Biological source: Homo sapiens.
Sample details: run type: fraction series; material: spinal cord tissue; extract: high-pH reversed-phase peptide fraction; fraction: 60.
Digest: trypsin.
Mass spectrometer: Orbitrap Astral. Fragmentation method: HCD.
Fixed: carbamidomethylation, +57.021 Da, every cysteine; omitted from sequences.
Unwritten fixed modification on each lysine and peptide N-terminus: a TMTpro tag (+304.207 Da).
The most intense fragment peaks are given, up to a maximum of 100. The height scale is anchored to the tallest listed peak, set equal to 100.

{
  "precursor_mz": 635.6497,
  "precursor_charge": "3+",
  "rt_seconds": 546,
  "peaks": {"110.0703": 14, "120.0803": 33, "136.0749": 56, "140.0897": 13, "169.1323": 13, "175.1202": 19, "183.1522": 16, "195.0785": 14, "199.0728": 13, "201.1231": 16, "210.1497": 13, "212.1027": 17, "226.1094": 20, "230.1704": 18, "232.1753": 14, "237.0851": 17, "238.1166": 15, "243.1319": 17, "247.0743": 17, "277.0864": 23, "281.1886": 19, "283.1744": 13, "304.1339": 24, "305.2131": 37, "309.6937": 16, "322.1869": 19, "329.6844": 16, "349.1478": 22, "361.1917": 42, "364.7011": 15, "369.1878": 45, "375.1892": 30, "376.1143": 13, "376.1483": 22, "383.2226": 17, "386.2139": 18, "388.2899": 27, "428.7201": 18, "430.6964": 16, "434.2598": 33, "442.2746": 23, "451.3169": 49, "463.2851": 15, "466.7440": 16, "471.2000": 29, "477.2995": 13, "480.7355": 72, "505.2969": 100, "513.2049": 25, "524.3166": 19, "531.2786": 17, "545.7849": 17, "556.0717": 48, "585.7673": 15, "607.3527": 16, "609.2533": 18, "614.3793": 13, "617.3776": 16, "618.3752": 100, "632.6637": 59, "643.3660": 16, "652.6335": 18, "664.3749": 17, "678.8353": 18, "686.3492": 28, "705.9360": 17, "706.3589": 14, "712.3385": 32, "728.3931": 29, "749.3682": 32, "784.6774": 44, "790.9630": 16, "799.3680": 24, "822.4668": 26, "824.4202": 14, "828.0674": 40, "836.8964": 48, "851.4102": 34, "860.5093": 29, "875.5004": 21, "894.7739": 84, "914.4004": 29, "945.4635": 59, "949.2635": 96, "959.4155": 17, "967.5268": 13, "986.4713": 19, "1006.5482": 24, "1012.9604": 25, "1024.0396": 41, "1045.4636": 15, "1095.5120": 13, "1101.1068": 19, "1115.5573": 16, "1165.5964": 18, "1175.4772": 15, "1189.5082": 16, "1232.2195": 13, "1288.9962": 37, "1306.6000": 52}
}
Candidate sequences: {"EAILEMDSYYPNR": "99%"}
Molecular formula: C78[13C]7H130N18[15N]2O27S; Monoisotopic mass: 1903.9311 Da; Precursor mass error: -2.0 ppm; Matched intensity: 20%; Cleavages seen: 9 of 12; Protein: Pleckstrin homology domain-containing family G member 3 (PLEKHG3, A1L390); Protein positions: 407-419; Order not shown by the fragments: L4-E5, P11-N12
What each peak is:
mz,ion
136.0749,Imm-Y
175.1202,y1
305.2131,tag ion
369.1878,y3-17
386.2139,y3
434.2598,b1
477.2995,a2
505.2969,b2
618.3752,b3
712.3385,y5
799.3680,y6
860.5093,b5
914.4004,y7